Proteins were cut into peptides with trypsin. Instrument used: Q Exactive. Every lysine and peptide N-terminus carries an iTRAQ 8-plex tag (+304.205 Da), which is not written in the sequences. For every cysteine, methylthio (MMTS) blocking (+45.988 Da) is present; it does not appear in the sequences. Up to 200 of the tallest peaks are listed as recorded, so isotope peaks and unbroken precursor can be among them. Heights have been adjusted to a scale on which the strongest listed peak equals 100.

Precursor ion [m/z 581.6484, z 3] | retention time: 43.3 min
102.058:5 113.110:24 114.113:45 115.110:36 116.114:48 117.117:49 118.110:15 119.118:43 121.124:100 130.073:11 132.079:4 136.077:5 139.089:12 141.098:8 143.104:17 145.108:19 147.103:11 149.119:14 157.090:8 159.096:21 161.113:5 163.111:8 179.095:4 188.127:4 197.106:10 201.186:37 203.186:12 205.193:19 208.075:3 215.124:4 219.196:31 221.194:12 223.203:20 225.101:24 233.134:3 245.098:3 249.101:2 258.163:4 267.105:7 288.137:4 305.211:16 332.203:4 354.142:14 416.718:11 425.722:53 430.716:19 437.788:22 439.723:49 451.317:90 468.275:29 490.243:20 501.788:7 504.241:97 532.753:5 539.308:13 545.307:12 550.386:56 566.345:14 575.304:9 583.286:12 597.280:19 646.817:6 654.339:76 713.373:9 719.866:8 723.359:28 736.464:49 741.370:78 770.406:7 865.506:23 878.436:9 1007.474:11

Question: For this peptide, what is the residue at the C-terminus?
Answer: Lysine [K].

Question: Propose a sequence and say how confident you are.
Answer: YADSHEWVK (prob. 99%)

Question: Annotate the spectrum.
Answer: 113.110 (reporter ion) | 114.113 (reporter ion) | 115.110 (reporter ion) | 116.114 (reporter ion) | 117.117 (reporter ion) | 118.110 (reporter ion) | 119.118 (reporter ion) | 136.077 (imm Y) | 305.211 (tag ion) | 354.142 (int SHE) | 430.716 (b5-18^2) | 439.723 (b5^2) | 451.317 (y1) | 468.275 (b1) | 501.788 (y5^2) | 504.241 (b6^2) | 539.308 (b2) | 545.307 (y6^2) | 550.386 (y2) | 597.280 (b7^2) | 646.817 (b8^2) | 654.339 (b3) | 713.373 (a4) | 723.359 (b4-18) | 736.464 (y3) | 741.370 (b4) | 865.506 (y4) | 878.436 (b5) | 1007.474 (b6)

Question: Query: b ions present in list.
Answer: b1, b2, b3, b4, b5, b6, b7 and b8.

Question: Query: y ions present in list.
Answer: y1, y2, y3, y4, y5 and y6.

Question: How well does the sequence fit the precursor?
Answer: The computed m/z is 581.6489; the error is therefore -0.9 ppm.

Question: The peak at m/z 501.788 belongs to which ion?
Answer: That's y5^2 at m/z 501.788, in other words the last 5 residues (HEWVK), charge 2+.